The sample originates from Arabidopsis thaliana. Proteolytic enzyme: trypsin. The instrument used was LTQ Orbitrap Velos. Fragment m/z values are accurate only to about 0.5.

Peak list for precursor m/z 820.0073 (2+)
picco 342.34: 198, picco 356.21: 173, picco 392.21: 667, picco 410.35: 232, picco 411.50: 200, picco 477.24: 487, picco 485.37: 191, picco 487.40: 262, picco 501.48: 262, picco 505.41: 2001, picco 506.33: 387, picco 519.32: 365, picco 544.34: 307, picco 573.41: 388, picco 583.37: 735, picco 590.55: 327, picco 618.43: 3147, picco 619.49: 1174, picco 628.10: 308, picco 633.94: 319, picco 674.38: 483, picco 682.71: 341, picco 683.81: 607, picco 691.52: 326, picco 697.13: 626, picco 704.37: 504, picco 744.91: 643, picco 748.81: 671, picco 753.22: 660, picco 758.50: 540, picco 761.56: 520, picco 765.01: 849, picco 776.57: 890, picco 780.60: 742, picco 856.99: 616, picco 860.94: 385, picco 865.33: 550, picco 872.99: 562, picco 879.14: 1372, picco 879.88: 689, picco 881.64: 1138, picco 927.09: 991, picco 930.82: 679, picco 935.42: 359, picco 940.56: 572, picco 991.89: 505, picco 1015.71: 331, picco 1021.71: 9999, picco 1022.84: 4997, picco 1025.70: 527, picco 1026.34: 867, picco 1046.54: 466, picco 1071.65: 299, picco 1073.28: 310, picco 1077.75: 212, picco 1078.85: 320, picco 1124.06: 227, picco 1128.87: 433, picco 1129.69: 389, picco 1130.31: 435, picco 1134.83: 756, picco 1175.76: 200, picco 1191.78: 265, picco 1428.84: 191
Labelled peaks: y5 583.37, y9 1021.71, y10 1134.83, b3 392.21, b4 505.41, b5 618.43, b4-H2O 487.40, a4 477.24, b4 iso1 506.33, b5 iso1 619.49, y9 iso1 1022.84
Top candidate: YVELIPEIVPLLIK (high, 90%)
Error: -0.4 ppm; Backbone bonds with an ion: 4 of 13; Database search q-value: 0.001